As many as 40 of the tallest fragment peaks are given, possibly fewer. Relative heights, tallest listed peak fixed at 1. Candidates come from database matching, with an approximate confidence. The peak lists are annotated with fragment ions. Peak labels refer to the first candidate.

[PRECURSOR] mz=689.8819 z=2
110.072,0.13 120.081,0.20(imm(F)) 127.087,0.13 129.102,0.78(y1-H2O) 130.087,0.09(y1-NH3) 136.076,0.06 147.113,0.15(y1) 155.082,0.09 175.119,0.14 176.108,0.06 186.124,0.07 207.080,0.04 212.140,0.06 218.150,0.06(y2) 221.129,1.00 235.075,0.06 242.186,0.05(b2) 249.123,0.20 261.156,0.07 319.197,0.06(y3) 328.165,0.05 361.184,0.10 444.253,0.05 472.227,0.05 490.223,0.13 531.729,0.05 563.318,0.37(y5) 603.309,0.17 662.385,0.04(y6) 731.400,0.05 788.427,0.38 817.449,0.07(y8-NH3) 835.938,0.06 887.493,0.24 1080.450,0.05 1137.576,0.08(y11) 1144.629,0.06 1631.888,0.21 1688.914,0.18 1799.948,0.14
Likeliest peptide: KLESSTAVPFTAK
Estimated probability: 99%
Formula: C62H103N15O20
Mass error: -0.8 ppm
Intensity explained: 32%
From protein: RCC1-like domain-containing protein (LOC100838746, I1IXX2)
Position in protein: 392-404
Stretches of unproven order: K1-L2, E3-A7, P9-F10

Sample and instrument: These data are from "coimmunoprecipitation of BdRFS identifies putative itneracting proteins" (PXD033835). This sample is of Brachypodium distachyon origin. Experimental condition: material: leaf; health: healthy; extract: co-immunoprecipitation eluate, in-gel trypsin digest. Protein digestion was performed with trypsin. Data acquired on Q Exactive HF. Charge deconvolution was applied to those fragments whose charge was readable.